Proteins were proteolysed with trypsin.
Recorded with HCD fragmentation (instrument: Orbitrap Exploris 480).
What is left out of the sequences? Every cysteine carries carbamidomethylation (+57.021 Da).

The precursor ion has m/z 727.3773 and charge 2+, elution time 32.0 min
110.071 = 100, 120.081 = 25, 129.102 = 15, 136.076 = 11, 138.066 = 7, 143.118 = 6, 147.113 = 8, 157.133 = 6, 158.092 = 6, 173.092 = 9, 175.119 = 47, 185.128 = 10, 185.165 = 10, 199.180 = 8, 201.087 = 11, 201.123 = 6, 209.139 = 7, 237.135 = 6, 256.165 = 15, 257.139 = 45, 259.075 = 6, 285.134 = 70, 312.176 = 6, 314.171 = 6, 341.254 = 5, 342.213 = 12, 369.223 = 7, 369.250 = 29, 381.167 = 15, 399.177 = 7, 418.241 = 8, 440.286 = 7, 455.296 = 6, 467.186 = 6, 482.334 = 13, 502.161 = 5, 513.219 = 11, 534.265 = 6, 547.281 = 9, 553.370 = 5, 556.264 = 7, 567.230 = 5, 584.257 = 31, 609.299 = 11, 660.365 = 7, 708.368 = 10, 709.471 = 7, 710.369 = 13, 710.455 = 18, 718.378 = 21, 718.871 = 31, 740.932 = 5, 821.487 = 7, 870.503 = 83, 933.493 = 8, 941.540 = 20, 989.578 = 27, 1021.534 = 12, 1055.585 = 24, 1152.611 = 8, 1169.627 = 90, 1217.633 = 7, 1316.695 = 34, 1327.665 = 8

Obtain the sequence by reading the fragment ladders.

The precursor m/z of 727.3773 at charge 2+ translates to a neutral mass of 1452.740 Da.

y series read C-terminus first; origin at water plus a proton (19.018):
y1 175.119: +156.101 = R
y ion 418.241: +243.122 = possibly D + K, or R + S
y ion 547.281: +129.040 = E
y ion 660.365: +113.084 = L/I
y ion 870.503: +210.138 = possibly L/I + P
y ion 941.540: +71.037 = A
y ion 1055.585: +114.045 = N
y ion 1169.627: +114.042 = N
y ion 1316.695: +147.068 = F
How far from the last y ion to MH+? 137.05 = H

Start at 1.007 (a proton) and follow the b series from the N-terminus:
b2 285.134: +284.127 = possibly F + H
b3 399.177: +114.043 = N
b4 513.219: +114.042 = N
b5 584.257: +71.038 = A

Together the steps give HFNNA[210.138]LE[243.122]R, with each open stretch written as its mass. I and L are not distinguished.

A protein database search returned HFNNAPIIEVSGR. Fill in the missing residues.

The gap of 210.138 is PI, calculated 210.137.
The gap of 243.122 is VSG, calculated 243.122.
Total: 1452.747 Da calculated, 1452.740 Da from the precursor.

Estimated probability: 99%
Annotated peaks: imm. H at 110.071; imm. F at 120.081; y1-NH3 at 158.092; y1 at 175.119; a2 at 257.139; b2 at 285.134; b3-H2O at 381.167; b3 at 399.177; y4 at 418.241; b4 at 513.219; y5 at 547.281; a5 at 556.264; b5-NH3 at 567.230; b5 at 584.257; y6 at 660.365; p-H2O++ at 718.378; p-NH3++ at 718.871; y8 at 870.503; y9 at 941.540; y10 at 1055.585; y11 at 1169.627; y12 at 1316.695